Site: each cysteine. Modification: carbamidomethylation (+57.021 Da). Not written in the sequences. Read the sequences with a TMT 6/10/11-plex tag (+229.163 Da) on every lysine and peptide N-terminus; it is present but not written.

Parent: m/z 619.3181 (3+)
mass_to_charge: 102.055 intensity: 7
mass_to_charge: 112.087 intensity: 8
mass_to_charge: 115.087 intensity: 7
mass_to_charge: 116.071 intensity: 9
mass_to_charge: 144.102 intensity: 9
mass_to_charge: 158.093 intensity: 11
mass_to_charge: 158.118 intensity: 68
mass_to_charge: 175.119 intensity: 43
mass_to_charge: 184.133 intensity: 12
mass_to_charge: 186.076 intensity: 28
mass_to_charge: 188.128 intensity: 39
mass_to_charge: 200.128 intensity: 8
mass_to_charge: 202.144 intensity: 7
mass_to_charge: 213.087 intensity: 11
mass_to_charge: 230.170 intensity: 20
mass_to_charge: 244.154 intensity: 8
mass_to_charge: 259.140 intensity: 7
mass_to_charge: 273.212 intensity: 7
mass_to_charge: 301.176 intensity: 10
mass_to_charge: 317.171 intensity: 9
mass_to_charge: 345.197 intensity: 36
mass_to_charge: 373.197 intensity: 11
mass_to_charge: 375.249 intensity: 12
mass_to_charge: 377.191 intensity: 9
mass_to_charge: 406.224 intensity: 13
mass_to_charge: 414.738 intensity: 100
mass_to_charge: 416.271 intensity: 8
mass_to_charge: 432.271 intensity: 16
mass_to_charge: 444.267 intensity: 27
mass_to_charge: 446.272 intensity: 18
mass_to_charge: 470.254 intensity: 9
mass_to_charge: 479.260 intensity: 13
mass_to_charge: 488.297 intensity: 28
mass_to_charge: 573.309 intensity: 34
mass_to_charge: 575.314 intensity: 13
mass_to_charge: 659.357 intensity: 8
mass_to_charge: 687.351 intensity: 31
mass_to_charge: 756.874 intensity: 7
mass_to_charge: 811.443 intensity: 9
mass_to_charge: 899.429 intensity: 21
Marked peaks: y7^2 414.738, y1 175.119, b1 345.197, b3 573.309, b4 687.351, b2 444.267, b6 899.429, intact tag 230.170, y4 446.272, y5 575.314, y8^2 479.260, y7-NH3^2 406.224, y1-NH3 158.093, internal-PD 213.087, y8-H2O^2 470.254, y7-NH3 811.443, a2 416.271, imm. R-NH3 112.087, a4 659.357, imm. E 102.055, y2-NH3 259.140
Best hit: DVENPDEPREGITR, confident
Precursor error: +2.7 ppm | Share of listed intensity explained: 59% | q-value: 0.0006 | Organism: Mus musculus

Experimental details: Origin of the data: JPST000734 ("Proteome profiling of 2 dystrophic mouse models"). Material from Mus musculus was analysed. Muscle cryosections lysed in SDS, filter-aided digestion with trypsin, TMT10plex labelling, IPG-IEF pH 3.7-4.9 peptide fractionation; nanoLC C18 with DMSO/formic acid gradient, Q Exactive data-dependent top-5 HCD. The sample: strain: C57BL/6 background; material: tibialis anterior muscle; health: mixed: healthy and Duchenne muscular dystrophy models; time: 16 weeks of age; multiplexed genotypes: wild type, mdx, mdx52 (3 mice each); fraction: IEF fraction 24. Proteins were cut into peptides with trypsin. Run on Q Exactive, fragmented with HCD.